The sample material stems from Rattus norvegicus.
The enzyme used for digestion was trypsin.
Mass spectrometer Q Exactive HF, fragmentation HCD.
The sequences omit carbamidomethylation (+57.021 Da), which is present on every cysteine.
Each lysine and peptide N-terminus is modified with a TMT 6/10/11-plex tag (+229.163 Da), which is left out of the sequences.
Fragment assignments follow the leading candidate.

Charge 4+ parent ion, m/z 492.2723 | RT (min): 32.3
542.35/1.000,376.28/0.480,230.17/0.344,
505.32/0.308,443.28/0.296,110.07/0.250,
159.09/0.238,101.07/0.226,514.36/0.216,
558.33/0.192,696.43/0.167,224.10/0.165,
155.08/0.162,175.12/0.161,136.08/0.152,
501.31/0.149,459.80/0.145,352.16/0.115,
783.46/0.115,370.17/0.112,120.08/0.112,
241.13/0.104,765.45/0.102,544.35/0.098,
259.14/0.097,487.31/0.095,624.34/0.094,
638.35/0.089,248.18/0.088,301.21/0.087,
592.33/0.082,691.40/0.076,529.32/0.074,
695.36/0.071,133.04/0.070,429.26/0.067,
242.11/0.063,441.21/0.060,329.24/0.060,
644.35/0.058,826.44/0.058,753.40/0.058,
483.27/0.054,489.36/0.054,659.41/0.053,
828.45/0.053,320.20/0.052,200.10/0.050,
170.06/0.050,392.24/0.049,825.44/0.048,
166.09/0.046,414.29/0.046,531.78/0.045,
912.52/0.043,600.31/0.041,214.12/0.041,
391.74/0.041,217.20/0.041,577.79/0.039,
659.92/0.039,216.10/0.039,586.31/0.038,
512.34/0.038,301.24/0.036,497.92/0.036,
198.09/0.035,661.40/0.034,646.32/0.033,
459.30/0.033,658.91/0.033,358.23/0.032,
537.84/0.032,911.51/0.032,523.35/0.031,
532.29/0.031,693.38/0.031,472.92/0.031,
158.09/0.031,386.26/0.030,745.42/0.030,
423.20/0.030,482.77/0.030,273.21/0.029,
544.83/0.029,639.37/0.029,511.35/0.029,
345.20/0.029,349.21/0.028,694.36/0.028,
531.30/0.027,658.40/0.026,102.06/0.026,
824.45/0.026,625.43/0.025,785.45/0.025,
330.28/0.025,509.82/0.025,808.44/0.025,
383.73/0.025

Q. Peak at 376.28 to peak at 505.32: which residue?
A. Gap of 129.04 observed, consistent with residue mass 129.04 for glutamate (E).

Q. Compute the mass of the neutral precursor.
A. With 1.00728 as the proton mass, (m/z − 1.00728) × 4 = 1965.060 Da.

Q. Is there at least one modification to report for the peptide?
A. No.

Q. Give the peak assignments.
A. 102.06: E immonium; 133.04: C(cam) immonium; 159.09: W immonium; 230.17: intact tag; 273.21: a1; 301.21: b1; 376.28: y1; 414.29: b2; 487.31: y2-H2O; 501.31: b5++; 505.32: y2; 529.32: b3; 558.33: b6++; 638.35: b7++; 644.35: b4; 691.40: y3

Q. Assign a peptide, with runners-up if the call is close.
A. ALDDKNCWEK [firm, 99%]

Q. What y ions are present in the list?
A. y1, y2 and y3.

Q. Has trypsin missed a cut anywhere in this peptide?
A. Count: 1. Location: after K5.

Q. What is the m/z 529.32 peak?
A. The peak at m/z 529.32 is b3: the first 3 residues (ALD), charge 1+.

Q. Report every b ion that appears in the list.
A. b1, b2, b3, b4, b5, b6 and b7.